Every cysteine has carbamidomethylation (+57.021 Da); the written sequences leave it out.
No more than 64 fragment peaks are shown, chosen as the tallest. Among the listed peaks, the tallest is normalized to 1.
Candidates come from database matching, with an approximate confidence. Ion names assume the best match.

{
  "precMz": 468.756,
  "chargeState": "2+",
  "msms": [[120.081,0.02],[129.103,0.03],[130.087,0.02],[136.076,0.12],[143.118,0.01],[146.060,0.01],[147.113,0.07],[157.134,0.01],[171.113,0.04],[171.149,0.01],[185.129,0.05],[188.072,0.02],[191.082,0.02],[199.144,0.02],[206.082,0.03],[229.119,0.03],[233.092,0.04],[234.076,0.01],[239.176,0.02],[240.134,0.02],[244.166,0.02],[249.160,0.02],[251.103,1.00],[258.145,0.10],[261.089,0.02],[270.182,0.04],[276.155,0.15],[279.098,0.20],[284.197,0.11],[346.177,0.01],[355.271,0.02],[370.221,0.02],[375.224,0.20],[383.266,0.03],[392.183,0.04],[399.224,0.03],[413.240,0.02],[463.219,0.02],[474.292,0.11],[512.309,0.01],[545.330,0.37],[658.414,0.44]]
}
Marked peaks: 129.103 -> y1-18; 130.087 -> y1-17; 136.076 -> immonium Y; 143.118 -> internal AV-28; 147.113 -> y1; 157.134 -> internal LA-28; 171.113 -> internal AV; 171.149 -> internal VV-28; 185.129 -> internal LA; 199.144 -> internal VV; 229.119 -> internal VE; 251.103 -> a2; 258.145 -> y2-18; 261.089 -> b2-18; 270.182 -> internal AVV; 276.155 -> y2; 279.098 -> b2; 284.197 -> internal LAV; 375.224 -> y3; 383.266 -> internal LAVV; 392.183 -> b3; 399.224 -> internal AVVE; 463.219 -> b4; 474.292 -> y4; 545.330 -> y5; 658.414 -> y6
Interpretation: DYLAVVEK, firm
Monoisotopic mass: 935.4964 Da
Bonds covered: 6 of 7
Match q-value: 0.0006
Source protein: WD repeat-containing protein 18 (LOC113499888, A0A7E5W6N1)
Taxon: Trichoplusia ni

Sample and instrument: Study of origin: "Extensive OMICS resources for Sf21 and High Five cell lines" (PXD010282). Organisms in this study: Spodoptera frugiperda and Trichoplusia ni. Experimental condition: strain: High Five; material: cells; extract: tryptic peptides, high pH reversed-phase prefractionated; method: MaxQuant Andromeda peak list, HCD FTMS. Proteins were cut into peptides with trypsin. Charge deconvolution was applied to those fragments whose charge was readable.